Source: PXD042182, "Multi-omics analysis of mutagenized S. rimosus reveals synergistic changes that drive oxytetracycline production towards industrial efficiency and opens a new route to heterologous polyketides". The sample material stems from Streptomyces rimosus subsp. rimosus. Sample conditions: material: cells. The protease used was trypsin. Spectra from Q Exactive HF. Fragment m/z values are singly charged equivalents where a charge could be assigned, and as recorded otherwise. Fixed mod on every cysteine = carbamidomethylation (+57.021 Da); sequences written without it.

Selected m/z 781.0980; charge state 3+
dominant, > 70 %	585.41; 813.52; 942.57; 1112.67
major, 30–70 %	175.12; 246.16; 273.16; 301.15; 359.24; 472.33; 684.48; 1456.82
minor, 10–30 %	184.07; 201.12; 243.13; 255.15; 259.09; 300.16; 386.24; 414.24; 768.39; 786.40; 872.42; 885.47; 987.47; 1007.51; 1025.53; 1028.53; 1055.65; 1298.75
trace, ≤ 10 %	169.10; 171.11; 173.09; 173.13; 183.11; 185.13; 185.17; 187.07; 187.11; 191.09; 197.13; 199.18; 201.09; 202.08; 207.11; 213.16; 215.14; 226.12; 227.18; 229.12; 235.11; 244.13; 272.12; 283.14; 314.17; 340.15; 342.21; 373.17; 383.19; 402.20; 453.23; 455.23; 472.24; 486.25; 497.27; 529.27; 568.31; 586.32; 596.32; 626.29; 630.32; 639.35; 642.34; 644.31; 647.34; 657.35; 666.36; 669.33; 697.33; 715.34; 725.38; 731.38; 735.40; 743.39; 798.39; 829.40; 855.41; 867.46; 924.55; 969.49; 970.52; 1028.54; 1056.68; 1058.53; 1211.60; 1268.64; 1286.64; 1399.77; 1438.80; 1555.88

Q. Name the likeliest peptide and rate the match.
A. GSGVITAAEVGTWGLEEVLLLAR
Probability correct: 99%

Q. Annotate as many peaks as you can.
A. 175.12 = y1, 246.16 = y2, 359.24 = y3, 472.33 = y4, 585.41 = y5, 684.48 = y6, 813.52 = y7, 942.57 = y8, 1055.65 = y9, 1112.67 = y10, 1298.75 = y11, 1456.82 = y13, 1555.88 = y14, 202.08 = b3, 301.15 = b4, 414.24 = b5, 586.32 = b7, 657.35 = b8, 786.40 = b9, 885.47 = b10, 1286.64 = b14, 342.21 = y3-NH3, 924.55 = y8-H2O, 184.07 = b3-H2O, 283.14 = b4-H2O, 497.27 = b6-H2O, 568.31 = b7-H2O, 639.35 = b8-H2O, 768.39 = b9-H2O, 867.46 = b10-H2O, 1025.53 = b12-H2O, 1211.60 = b13-H2O, 1268.64 = b14-H2O, 273.16 = a4, 386.24 = a5, 171.11 = GL internal, 173.09 = TA internal, 185.13 = LA internal, 185.17 = VI-CO internal, 197.13 = IT-H2O internal, 199.18 = LL-CO internal, 201.09 = AE internal, 201.12 = EV-CO internal, 213.16 = VI internal, 215.14 = IT internal, 226.12 = SGV-H2O internal, 227.18 = LL internal, 229.12 = EV internal, 243.13 = LE internal, 244.13 = SGV internal, 259.09 = EE internal, 272.12 = AAE internal, 300.16 = AEV internal, 373.17 = TAAE internal

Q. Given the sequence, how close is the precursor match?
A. The calculated m/z is 781.0969, so the error is +1.4 ppm.

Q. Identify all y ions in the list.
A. y1, y2, y3, y4, y5, y6, y7, y8, y9, y10, y11, y13 and y14.

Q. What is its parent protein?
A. Arylmalonate decarboxylase (SRIMR7_26085, A0ABY3Z644), residues 152 to 174.

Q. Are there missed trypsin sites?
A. None present.